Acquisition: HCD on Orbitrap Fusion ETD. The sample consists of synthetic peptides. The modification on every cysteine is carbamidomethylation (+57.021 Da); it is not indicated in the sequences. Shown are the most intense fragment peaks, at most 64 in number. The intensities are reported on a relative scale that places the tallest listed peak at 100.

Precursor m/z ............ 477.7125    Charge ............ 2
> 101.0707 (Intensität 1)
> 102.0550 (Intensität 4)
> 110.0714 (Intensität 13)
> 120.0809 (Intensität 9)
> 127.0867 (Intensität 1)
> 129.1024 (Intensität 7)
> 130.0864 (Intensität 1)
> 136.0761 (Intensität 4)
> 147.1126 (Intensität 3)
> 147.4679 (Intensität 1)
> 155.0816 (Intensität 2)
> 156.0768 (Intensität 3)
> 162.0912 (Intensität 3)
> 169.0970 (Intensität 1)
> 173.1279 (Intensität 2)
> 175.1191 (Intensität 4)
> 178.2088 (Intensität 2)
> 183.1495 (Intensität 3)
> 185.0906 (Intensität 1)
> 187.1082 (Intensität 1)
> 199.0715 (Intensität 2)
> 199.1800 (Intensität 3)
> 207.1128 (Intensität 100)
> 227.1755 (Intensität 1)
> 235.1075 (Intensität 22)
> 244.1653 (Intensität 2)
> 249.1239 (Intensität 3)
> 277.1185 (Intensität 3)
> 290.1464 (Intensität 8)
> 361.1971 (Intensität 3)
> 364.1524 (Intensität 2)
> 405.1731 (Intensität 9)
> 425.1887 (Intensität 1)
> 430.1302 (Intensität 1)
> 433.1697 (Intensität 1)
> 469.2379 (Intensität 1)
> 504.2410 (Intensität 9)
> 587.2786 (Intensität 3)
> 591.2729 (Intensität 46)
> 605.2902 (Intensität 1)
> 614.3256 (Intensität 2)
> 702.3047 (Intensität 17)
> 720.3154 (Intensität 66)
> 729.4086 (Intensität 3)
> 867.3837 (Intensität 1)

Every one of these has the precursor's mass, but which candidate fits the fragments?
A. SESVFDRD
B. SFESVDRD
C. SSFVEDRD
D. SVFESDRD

Pick B, SFESVDRD. b and y ions matched in the spectrum: 3 for A, 8 for B, 3 for C and 4 for D.

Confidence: high
Identified fragments:
a2: 207.1128
y6: 720.3154
y5: 591.2729
b2: 235.1075
y6-H2O: 702.3047
immonium F: 120.0809
y3: 405.1731
y4: 504.2410
y2: 290.1464
immonium E: 102.0550
int FE: 277.1185
int FE-CO: 249.1239
b3: 364.1524
int SV: 187.1082
int SV-H2O: 169.0970
b4-H2O: 433.1697
y7: 867.3837
y7-H2O²⁺: 425.1887